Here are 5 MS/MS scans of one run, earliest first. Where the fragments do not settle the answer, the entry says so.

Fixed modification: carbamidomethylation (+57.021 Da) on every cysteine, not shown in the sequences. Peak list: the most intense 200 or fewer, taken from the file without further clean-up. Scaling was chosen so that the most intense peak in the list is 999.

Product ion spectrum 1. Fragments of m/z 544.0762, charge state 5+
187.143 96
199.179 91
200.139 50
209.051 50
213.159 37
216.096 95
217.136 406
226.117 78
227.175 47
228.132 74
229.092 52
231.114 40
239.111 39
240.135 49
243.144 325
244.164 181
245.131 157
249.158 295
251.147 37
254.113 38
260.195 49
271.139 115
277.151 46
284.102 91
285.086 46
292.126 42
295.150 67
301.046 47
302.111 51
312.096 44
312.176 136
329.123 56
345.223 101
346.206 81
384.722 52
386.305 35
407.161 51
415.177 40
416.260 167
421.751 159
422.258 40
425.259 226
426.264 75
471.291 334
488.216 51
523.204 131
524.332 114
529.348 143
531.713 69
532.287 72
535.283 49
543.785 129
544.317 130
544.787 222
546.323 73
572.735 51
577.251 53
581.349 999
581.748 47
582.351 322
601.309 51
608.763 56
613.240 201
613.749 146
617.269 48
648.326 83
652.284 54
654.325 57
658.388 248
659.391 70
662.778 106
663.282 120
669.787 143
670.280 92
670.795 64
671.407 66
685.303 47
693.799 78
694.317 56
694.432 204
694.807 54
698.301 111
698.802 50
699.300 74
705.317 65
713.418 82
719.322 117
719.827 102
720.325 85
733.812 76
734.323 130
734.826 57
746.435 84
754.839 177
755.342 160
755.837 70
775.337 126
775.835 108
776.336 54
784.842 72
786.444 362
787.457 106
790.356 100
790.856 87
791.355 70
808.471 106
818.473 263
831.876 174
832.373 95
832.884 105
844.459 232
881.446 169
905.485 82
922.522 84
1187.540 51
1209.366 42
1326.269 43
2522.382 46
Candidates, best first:
#1 IYQDAHGETHADVAATLNNLGVLHR as its M+1 isotope, 99%
Calculated mass: 2714.3525 Da | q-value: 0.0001
Annotated peaks:
249.158	a2
277.151	b2
295.150	y2-NH3
312.176	y2
425.259	y3
426.264	y3 isotope
524.332	y4
581.349	y5
582.351	y5 isotope
669.787	b12++
694.432	y6
719.322	b13++
719.827	b13++ isotope
720.325	b13++ 2nd isotope
754.839	b14++
755.342	b14++ isotope
755.837	b14++ 2nd isotope
790.356	b15++
790.856	b15++ isotope
791.355	b15++ 2nd isotope
808.471	y7
831.876	b16-H2O++
832.373	b16-H2O++ isotope
905.485	y8-NH3
922.522	y8

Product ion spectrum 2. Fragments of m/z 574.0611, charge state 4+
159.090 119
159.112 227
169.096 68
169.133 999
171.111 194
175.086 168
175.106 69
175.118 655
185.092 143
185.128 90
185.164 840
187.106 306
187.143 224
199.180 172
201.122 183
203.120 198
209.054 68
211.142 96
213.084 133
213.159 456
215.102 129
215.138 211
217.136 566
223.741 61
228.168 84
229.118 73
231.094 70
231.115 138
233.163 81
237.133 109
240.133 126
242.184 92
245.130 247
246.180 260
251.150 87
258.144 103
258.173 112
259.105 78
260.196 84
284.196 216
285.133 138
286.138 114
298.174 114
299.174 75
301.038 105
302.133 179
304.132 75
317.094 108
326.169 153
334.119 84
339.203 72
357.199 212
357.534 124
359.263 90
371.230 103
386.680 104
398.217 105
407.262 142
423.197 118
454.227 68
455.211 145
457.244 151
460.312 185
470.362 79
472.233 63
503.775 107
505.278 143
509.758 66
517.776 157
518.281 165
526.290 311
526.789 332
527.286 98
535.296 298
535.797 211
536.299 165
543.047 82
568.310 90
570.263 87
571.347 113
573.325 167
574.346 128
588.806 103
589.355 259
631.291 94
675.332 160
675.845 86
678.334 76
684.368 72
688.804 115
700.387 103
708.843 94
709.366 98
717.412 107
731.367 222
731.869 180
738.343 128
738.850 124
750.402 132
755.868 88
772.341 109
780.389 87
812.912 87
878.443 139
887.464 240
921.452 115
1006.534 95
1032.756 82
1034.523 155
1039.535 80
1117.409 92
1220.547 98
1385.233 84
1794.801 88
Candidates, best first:
#1 IKESASYLFHVADIQETIVK as its M+2 isotope, 90%
Calculated mass: 2290.2209 Da | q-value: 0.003
Annotated peaks:
228.168	y2-H2O
242.184	b2
246.180	y2
359.263	y3
371.230	b3
460.312	y4
571.347	y5-H2O
588.806	b10++
589.355	y5
700.387	y12++
717.412	y6
731.367	b13++
731.869	b13++ isotope
1039.535	b9

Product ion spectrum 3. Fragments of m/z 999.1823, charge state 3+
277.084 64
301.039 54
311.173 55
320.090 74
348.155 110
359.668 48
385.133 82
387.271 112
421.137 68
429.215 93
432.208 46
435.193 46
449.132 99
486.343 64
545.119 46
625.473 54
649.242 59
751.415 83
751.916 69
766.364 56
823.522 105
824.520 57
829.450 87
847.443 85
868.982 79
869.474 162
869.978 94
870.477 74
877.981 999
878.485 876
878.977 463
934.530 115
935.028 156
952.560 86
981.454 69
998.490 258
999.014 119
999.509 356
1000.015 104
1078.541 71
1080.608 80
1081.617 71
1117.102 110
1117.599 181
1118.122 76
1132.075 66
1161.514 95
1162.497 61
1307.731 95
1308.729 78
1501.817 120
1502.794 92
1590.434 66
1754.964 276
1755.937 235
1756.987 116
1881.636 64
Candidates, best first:
#1 LTN(deam)GM(ox)EVTTYIPGVGHNLQEHSIVLVR as its M+1 isotope, 60%
#2 LTNGM(ox)EVTTYIPGVGHNLQEHSIVLVR as its M+2 isotope, 25%
Annotated peaks for the leading candidate:
277.084	internal-M(ox)E
311.173	internal-PGVG
320.090	internal-N(deam)GM(ox)
387.271	y3
421.137	internal-TN(deam)GM(ox)
449.132	internal-N(deam)GM(ox)E
486.343	y4
751.415	y13++
751.916	y13++ isotope
823.522	y7
824.520	y7 isotope
829.450	y15++
868.982	y16-H2O++
869.474	y16-NH3++
869.978	y16-NH3++ isotope
870.477	y16-NH3++ 2nd isotope
877.981	y16++
878.485	y16++ isotope
934.530	y17++
935.028	y17++ isotope
952.560	y8
1080.608	y9
1081.617	y9 isotope
1117.102	y20++
1117.599	y20++ isotope
1307.731	y11
1308.729	y11 isotope
1501.817	y13
1754.964	y16

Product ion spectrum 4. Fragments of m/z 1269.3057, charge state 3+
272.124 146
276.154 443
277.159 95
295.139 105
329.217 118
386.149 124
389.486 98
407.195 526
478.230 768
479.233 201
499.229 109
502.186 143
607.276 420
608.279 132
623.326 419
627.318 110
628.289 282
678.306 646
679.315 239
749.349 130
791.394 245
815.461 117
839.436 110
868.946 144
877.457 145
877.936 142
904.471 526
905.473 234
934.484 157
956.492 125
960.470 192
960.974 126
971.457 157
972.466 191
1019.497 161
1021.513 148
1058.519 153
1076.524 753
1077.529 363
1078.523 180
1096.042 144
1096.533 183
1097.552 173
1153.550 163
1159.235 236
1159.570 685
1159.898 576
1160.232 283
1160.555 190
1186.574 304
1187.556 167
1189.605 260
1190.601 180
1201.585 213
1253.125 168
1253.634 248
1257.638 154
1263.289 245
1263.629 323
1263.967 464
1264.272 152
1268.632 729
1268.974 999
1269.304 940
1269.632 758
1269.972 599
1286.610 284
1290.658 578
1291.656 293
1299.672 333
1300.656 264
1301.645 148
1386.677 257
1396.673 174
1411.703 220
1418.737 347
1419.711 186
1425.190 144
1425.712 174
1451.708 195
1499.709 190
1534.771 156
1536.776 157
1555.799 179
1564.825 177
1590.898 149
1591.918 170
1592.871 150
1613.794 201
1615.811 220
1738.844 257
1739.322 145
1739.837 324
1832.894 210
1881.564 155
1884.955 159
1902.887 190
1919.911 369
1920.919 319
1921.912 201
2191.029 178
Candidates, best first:
#1 LSKPCQNKTEISQVGTISANNDKTIGDLIAEAMEK as its M+2 isotope, 95%
Calculated mass: 3802.9081 Da | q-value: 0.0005
Annotated peaks:
272.124	internal-AEA
276.154	y2
277.159	y2 isotope
295.139	y5-H2O++
329.217	b3
386.149	internal-PCQ
407.195	y3
478.230	y4
479.233	y4 isotope
607.276	y5
608.279	y5 isotope
678.306	y6
791.394	y7
877.457	b16-H2O++
877.936	b16-NH3++
904.471	y8
905.473	y8 isotope
934.484	b17-NH3++
956.492	b8
960.470	y18++
960.974	y18++ isotope
1019.497	y9
1058.519	y10-H2O
1076.524	y10
1077.529	y10 isotope
1078.523	y10 2nd isotope
1096.042	y21++
1159.235	y32+++
1159.570	y32+++ isotope
1159.898	y32+++ 2nd isotope
1160.232	y32+++ 3rd isotope
1186.574	b10
1189.605	y11
1190.601	y11 isotope
1253.125	y24++
1253.634	y24++ isotope
1257.638	b23++
1268.632	precursor+++
1268.974	precursor+++ isotope
1269.304	precursor+++ 2nd isotope
1269.632	precursor+++ 3rd isotope
1290.658	y12
1291.656	y12 isotope
1299.672	b11
1300.656	y25-H2O++
1386.677	b12
1418.737	y13
1536.776	y29-H2O++
1613.794	b14
1832.894	y17
1884.955	b17
1902.887	y18-NH3
1919.911	y18
1920.919	y18 isotope
1921.912	y18 2nd isotope

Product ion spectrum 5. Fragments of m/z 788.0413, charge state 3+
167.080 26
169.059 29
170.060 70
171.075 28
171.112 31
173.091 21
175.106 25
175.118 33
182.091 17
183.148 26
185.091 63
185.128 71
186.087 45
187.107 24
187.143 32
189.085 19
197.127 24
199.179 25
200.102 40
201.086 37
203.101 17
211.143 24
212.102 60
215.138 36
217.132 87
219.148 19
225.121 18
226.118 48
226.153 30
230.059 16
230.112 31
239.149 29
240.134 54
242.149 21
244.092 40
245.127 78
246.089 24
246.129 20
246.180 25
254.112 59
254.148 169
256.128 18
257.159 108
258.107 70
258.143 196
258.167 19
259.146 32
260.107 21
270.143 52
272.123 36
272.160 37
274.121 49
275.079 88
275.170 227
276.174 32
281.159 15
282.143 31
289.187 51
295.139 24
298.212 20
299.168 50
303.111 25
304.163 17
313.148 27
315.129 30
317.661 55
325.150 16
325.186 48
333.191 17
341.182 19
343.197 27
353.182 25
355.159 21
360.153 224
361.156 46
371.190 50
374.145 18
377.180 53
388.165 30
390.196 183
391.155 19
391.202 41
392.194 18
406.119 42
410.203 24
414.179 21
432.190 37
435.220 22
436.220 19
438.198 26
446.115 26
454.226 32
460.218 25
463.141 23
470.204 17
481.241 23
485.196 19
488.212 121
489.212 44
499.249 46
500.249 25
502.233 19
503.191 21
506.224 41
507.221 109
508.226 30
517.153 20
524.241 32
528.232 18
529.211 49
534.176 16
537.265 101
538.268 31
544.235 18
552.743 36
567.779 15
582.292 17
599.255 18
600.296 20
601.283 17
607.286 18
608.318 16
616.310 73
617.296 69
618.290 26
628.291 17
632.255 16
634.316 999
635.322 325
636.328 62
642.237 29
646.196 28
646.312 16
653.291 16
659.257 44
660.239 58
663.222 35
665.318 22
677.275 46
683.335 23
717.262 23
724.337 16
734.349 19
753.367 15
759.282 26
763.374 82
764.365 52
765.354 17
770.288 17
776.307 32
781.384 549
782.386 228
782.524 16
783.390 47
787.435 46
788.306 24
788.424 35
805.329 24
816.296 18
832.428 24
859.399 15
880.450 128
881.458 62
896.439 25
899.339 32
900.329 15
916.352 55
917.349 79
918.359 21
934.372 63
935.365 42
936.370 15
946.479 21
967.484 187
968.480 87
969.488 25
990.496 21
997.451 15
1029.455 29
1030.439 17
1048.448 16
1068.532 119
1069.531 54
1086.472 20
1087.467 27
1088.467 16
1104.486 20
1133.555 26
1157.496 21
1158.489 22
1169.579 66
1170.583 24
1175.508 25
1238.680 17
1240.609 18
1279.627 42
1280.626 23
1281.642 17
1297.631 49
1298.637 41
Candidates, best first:
#1 GTICNM(ox)GAELGATTSVFPFDQK as its M+2 isotope, 85%
Calculated mass: 2359.0824 Da | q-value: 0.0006
Annotated peaks:
171.075	internal-TS-H2O
171.112	internal-LG
173.091	internal-AT
175.106	internal-TT-CO
185.091	internal-TT-H2O
187.107	internal-SV
187.143	internal-TI-CO
189.085	internal-TS
197.127	internal-TI-H2O
201.086	internal-AE
203.101	internal-TT
212.102	internal-GAT-H2O
215.138	internal-TI
217.132	internal-FP-CO
230.112	internal-GAT
242.149	internal-LGA
244.092	internal-DQ
245.127	internal-FP
246.129	internal-FP isotope
254.148	b3-H2O
257.159	y2-H2O
258.107	internal-GAE
258.143	y2-NH3
259.146	y2-NH3 isotope
272.160	b3
274.121	internal-IC
275.079	internal-CN
275.170	y2
276.174	y2 isotope
317.661	y5++
343.197	internal-LGAT
360.153	internal-PFD
361.156	internal-PFD isotope
371.190	internal-GAEL
388.165	internal-ICN
390.196	y3
391.202	y3 isotope
392.194	internal-FPF
414.179	b4-H2O
432.190	b4
435.220	internal-TSVF
488.212	internal-PFDQ
489.212	internal-TICN
507.221	internal-FPFD
508.226	internal-FPFD isotope
529.211	b5-NH3
537.265	y4
538.268	y4 isotope
616.310	y5-H2O
617.296	y5-NH3
634.316	y5
635.322	y5 isotope
636.328	y5 2nd isotope
763.374	y6-H2O
764.365	y6-NH3
781.384	y6
782.386	y6 isotope
783.390	y6 2nd isotope
880.450	y7
881.458	y7 isotope
967.484	y8
968.480	y8 isotope
969.488	y8 2nd isotope
1068.532	y9
1069.531	y9 isotope
1169.579	y10
1170.583	y10 isotope
1240.609	y11
1279.627	y12-H2O
1280.626	y12-H2O isotope
1297.631	y12
1298.637	y12 isotope

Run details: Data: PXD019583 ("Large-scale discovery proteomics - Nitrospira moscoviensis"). Source species: Nitrospira moscoviensis. Sample details: run type: fraction series; strain: M-1; genome: NZ_CP011801.1; material: cells; medium: NOB mineral salts medium with nitrite; setting: membrane bioreactor, steady state; extract: soluble protein fraction, high pH reversed-phase fractionated; fraction: high pH fraction 6. For digestion, trypsin was used. MS instrument: Q Exactive.